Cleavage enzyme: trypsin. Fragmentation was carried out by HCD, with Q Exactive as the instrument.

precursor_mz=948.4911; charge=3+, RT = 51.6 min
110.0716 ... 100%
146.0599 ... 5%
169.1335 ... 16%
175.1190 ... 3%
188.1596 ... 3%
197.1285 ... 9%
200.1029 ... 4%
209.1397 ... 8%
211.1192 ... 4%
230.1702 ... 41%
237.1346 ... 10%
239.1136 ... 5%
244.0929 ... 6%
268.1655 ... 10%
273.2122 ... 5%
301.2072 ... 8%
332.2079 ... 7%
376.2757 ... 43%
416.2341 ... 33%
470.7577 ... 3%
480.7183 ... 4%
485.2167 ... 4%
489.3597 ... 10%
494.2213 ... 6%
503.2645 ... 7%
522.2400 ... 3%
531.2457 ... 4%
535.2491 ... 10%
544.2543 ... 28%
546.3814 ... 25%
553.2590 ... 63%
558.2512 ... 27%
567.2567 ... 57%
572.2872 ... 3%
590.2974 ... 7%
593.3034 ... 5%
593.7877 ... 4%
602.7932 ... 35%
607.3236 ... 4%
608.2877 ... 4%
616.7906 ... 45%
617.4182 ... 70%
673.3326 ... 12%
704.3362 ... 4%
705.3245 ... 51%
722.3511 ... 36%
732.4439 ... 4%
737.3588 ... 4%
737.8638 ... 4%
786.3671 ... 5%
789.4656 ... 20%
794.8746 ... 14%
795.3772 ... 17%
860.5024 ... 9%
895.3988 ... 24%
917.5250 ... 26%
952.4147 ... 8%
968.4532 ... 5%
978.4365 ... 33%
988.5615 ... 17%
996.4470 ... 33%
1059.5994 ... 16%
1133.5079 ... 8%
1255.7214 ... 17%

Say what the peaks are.
y1 +K(+229.16) (376.2757) | y2 +L (489.3597) | y3 +G (546.3814) | y4 +A (617.4182) | y5 +D (732.4439) | y6 +G (789.4656) | y7 +A (860.5024) | y8 +G (917.5250) | y9 +A (988.5615) | y10 +A (1059.5994) | y12 +PV (1255.7214) | b1 +(+229.16)-A (301.2072) | b2 +D (416.2341) | b3 +S (503.2645) | b4 +S (590.2974) | b5 +D (705.3245) | b6 +W(+3.99) (895.3988) | b7 +T (996.4470) | b8 +H (1133.5079) | b8(2+) (567.2567) | b9(2+) +V (616.7906) | b10(2+) +L (673.3326) | b11(2+) +Q (737.3588) | b12(2+) +D (794.8746) | b4-H2O (572.2872) | b7-H2O (978.4365) | b8-H2O(2+) (558.2512) | b12-NH3(2+) (786.3671) | a1 (273.2122) | a7 (968.4532) | internal-PV-CO (169.1335) | internal-PV (197.1285) | internal-AAG (200.1029) | internal-HV-CO (209.1397) | internal-TH-CO (211.1192) | internal-HV (237.1346) | internal-TH (239.1136) | internal-QD (244.0929) | internal-PVA (268.1655) | H immonium (110.0716) | cleaved tag (230.1702) | b11(2+)+i (737.8638) | b12(2+)+i (795.3772)

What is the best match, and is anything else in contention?
(+229.16)-ADSSDW(+3.99)THVLQDPVAAGAGDAGLK(+229.16)
Posterior probability: 0.90